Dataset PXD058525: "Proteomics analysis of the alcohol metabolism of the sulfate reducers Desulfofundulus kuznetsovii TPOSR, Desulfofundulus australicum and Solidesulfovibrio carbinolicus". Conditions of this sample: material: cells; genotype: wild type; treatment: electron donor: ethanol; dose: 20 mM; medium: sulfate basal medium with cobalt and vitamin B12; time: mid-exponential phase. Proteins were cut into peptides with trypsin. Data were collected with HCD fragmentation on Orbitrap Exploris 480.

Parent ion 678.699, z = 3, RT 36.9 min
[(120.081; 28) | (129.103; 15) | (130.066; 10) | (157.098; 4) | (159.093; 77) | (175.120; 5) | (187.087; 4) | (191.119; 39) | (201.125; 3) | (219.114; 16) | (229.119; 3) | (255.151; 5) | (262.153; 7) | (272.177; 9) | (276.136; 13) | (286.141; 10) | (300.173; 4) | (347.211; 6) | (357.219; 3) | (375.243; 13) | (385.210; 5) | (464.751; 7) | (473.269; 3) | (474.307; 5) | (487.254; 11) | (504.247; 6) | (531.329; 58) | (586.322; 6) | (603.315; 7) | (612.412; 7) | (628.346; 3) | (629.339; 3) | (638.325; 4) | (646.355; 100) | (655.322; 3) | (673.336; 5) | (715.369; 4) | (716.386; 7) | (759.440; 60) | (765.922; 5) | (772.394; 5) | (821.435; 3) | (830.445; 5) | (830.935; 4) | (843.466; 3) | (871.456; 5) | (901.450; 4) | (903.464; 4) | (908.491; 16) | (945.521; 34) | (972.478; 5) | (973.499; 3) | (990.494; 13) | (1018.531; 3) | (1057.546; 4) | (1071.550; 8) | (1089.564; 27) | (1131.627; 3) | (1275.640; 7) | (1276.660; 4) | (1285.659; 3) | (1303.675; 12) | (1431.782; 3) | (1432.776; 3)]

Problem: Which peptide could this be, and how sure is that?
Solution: AFGVEVKGDSVWLDGVLSR
Chance of being right: 99%
Could also be: none found

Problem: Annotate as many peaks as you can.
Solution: y6 646.36 | immonium W 159.09 | y7 759.44 | y5 531.33 | a2 191.12 | y8 945.52 | immonium F 120.08 | b11 1089.56 | y17(2+) 908.49 | b2 219.11 | int GV-CO 129.10 | b10 990.49 | b3 276.14 | y12 1303.68 | int GVE 286.14 | int WL-CO 272.18 | b11-H2O 1071.55 | y2 262.15 | y13(2+) 716.39 | y8-NH3(2+) 464.75 | b6 603.32 | b12 1275.64 | b5 504.25 | y4 474.31 | int GVEV 385.21 | y1 175.12 | b10-H2O 972.48 | y14(2+) 765.92 | y15(2+) 830.45 | y16-NH3(2+) 871.46 | int GV 157.10 | b12(2+) 638.33 | int WL 300.17 | b9 903.46 | int VE 229.12 | y10 1131.63 | y13+i 1432.78 | y12-H2O 1285.66 | y13 1431.78 | y8(2+) 473.27 | y6-H2O 628.35 | y15-H2O(2+) 821.44 | int LS 201.13

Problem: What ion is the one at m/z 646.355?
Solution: The m/z 646.355 peak is y6, meaning the last 6 residues (DGVLSR), charge 1+.

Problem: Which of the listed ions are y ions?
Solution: y1, y2, y4, y5, y6, y7, y8, y10, y12, y13, y14, y15 and y17.